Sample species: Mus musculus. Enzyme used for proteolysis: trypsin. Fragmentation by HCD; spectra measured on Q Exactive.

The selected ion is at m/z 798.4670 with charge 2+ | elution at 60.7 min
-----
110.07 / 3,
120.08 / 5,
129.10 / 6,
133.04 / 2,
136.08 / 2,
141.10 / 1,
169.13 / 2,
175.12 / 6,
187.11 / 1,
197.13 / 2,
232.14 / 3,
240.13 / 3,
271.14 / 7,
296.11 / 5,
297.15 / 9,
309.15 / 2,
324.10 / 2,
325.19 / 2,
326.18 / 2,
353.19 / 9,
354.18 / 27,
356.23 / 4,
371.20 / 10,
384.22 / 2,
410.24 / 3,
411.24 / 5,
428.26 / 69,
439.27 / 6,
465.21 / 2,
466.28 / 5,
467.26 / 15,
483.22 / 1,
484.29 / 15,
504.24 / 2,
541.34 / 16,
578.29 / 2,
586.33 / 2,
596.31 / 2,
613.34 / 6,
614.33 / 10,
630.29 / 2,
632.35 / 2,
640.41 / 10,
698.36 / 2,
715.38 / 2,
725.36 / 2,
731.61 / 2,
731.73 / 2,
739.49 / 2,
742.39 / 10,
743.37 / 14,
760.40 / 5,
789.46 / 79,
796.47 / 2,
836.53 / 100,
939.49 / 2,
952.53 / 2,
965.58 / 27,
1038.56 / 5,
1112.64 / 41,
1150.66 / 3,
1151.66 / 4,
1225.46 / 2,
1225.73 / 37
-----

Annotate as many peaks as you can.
[(175.12, "y1 +R"), (232.14, "y2 +G"), (428.26, "y4 +PV"), (541.34, "y5 +I"), (640.41, "y6 +V"), (836.53, "y8 +PV"), (965.58, "y9 +E"), (1112.64, "y10 +F"), (1225.73, "y11 +L"), (371.20, "b2 +QK[+114.0429]"), (484.29, "b3 +L"), (760.40, "b5 +FE"), (411.24, "y4-NH3"), (353.19, "b2-H2O"), (354.18, "b2-NH3"), (466.28, "b3-H2O"), (467.26, "b3-NH3"), (613.34, "b4-H2O"), (614.33, "b4-NH3"), (742.39, "b5-H2O"), (743.37, "b5-NH3"), (939.49, "b7-NH3"), (1038.56, "b8-NH3"), (1150.66, "b9-H2O"), (789.46, "prec-H2O++"), (169.13, "PV-CO internal"), (197.13, "PV internal"), (356.23, "K[+114.0429]L internal"), (120.08, "F immonium")]

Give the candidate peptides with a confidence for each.
QK[+114.0429]LFEPVVIPVGR
Chance of being right: 0.99
Could also be: none in contention

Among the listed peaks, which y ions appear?
y1, y2, y4, y5, y6, y8, y9, y10 and y11.

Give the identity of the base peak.
The peak at m/z 836.53 belongs to y8, i.e. the last 8 residues (PVVIPVGR), charge 1+.